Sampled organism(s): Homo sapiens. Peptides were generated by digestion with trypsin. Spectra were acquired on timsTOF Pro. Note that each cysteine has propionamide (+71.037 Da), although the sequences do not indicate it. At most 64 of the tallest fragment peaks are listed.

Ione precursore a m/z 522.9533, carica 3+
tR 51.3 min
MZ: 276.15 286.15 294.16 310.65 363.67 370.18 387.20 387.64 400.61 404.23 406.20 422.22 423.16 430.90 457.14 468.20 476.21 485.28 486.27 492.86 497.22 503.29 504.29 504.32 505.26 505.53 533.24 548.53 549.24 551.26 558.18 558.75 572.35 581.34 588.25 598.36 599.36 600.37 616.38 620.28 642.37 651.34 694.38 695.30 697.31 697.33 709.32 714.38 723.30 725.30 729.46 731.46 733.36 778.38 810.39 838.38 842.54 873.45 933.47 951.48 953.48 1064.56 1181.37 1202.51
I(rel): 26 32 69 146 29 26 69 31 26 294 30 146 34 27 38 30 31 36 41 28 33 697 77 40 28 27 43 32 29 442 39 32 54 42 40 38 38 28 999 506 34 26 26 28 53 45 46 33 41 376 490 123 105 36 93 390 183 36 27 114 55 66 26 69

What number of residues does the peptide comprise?
A total of 13 residues.

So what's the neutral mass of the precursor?
Using (m/z − 1.00728) × 3, the mass is 1565.838 Da.

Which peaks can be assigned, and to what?
404.23 is y3 +TQR | 503.29 is y4 +V | 616.38 is y5 +L | 729.46 is y6 +L | 842.54 is y7 +I | 294.16 is b3 +HGV | 422.22 is b4 +Q | 551.26 is b5 +E | 725.30 is b6 +C | 838.38 is b7 +I | 951.48 is b8 +L | 1064.56 is b9 +L | 286.15 is y2-NH3 | 387.20 is y3-NH3 | 485.28 is y4-H2O | 486.27 is y4-NH3 | 598.36 is y5-H2O | 599.36 is y5-NH3 | 276.15 is b3-H2O | 533.24 is b5-H2O | 933.47 is b8-H2O | 697.31 is a6 | 810.39 is a7

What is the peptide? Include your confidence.
HGVQECILLVTQR (0.99)

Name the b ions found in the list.
b3, b4, b5, b6, b7, b8 and b9.